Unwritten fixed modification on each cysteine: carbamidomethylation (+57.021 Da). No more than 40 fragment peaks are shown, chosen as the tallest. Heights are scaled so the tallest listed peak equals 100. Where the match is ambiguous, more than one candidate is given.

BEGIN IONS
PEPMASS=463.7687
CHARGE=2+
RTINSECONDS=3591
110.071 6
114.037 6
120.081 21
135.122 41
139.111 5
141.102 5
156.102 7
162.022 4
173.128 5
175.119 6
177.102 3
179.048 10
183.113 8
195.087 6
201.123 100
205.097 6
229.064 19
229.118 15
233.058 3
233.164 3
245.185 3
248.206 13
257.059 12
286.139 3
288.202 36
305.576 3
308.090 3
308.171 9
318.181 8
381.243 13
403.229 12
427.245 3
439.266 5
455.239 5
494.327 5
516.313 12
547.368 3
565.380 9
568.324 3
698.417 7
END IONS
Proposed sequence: DIGFIK(+6)LD
How sure: 0.55
Close rivals: other (0.45)
Observed mass: 925.523 Da
Explained peaks:
381.24	y3
494.33	y4
698.42	y6
229.12	b2
286.14	b3
201.12	a2
318.18	int. IGF
120.08	imm. F

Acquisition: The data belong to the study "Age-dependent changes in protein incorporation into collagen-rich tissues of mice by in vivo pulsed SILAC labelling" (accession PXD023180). Derived from Mus musculus. Experimental condition: treatment: pulsed SILAC heavy lysine diet. Proteins were subjected to digestion with trypsin. The technique used to fragment the peptides was HCD.